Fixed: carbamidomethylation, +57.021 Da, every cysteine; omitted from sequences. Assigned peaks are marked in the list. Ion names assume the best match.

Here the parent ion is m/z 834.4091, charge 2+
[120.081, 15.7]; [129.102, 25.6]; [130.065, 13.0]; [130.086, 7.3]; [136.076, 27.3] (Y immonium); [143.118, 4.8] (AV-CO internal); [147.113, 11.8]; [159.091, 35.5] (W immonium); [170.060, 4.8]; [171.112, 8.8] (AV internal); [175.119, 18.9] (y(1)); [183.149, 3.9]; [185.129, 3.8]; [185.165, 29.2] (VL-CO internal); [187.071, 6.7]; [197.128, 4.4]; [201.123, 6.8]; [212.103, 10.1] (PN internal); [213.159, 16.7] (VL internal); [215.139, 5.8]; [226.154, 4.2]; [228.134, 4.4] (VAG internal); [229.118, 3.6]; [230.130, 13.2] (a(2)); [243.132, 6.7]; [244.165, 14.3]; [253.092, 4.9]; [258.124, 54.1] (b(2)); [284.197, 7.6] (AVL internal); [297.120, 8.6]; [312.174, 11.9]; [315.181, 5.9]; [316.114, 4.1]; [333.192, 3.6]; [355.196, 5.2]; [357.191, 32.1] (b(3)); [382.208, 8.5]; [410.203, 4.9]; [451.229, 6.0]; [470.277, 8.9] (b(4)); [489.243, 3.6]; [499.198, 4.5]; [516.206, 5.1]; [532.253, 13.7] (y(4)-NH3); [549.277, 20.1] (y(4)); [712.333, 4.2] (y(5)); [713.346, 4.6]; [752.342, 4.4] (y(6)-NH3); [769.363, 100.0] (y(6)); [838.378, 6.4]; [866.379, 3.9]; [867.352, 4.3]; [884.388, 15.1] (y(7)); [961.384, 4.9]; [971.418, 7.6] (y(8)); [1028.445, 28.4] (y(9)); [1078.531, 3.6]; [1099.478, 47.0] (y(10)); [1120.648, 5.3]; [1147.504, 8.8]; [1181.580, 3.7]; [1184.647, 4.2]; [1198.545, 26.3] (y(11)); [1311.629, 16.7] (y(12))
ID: WAVLVAGSN[Deamidated]GYPNYR (high)
Elemental formula: C77H110N20O22
Error: -4.0 ppm
Matched intensity: 68%
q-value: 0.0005
Measured neutral mass: 1666.804 Da
Residues the ladder does not order: W1-A2, P12-Y14

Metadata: Sample: Schistosoma mansoni. The sample: material: male head; time: adult, 45 days after mouse infection; sex: male. Protease for the digest: trypsin.